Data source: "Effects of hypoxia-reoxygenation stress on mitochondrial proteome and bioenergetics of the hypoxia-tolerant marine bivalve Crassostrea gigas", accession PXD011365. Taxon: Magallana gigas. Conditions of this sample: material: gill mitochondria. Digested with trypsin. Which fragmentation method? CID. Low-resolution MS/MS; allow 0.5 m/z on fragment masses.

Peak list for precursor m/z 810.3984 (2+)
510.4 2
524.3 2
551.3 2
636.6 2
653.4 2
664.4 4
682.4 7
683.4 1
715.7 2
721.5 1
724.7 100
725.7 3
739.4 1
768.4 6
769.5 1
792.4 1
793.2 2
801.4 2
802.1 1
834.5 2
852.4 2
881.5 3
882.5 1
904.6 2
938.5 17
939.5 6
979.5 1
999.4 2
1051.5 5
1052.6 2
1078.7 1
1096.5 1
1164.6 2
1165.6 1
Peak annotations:
524.3	y4
653.4	y5 +E
768.4	y6 +D
881.5	y7 +L
938.5	y8 +G
1051.5	y9 +I
1164.6	y10 +L
724.7	y13++ +PGE
682.4	b7
739.4	b8 +G
664.4	b7-H2O
801.4	parent-H2O++
683.4	b7 M+1
769.5	y6 M+1
882.5	y7 M+1
939.5	y8 M+1
1052.6	y9 M+1
1165.6	y10 M+1
ID: TAPGELIGLDEYADR, firm
Calculated monoisotopic mass: 1618.7839 Da
Explained intensity: 85%
Bonds covered: 8 of 14
Measured neutral mass: 1618.782 Da
Residues the ladder does not order: T1-A2, P3-E5, Y12-R15